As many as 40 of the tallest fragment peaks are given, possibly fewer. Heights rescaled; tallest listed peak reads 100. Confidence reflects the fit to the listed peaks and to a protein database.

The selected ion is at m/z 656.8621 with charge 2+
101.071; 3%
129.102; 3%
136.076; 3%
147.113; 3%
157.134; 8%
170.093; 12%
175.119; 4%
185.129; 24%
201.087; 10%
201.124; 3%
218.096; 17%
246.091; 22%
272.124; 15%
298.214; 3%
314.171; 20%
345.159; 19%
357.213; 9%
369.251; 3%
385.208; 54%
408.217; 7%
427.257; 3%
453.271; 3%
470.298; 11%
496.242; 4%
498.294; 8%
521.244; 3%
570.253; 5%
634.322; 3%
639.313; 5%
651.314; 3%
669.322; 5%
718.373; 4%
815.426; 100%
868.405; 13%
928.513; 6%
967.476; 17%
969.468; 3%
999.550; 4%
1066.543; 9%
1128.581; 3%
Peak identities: y1 (147.113), y8 (718.373), y9 (815.426), y9²⁺ (408.217), y10 (928.513), y11 (999.550), y12 (1128.581), b2 (185.129), b3 (314.171), b4 (385.208), b5 (498.294), y1-H2O (129.102), y3-H2O (357.213), a2 (157.134), a5 (470.298), int(AE) (201.087), int(AEA) (272.124)
Potential peptides:
#1 IAEAIPGASGAEVK, 90%
Modifications: none
Elemental formula: C57H97N15O20
Calculated monoisotopic mass: 1311.7034 Da
Intensity explained: 64%
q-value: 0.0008
Observed mass: 1311.710 Da
Likely also present: NMVVGESVYGEK, 2+, precursor 656.32. Ions: b2 (246.091), b3 (345.159), y4 (496.242), y8 (868.405), y9 (967.476), y10 (1066.543)

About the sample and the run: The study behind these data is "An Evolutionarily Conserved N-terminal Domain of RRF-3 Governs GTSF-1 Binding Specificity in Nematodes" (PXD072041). Species in the dataset: Caenorhabditis briggsae and Pristionchus pacificus. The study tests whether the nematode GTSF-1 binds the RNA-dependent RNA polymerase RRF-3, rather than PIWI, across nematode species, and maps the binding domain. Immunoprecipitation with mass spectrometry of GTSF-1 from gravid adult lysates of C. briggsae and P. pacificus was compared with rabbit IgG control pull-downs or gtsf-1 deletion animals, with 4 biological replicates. The digestion used trypsin. Measured on Q Exactive Plus (HCD).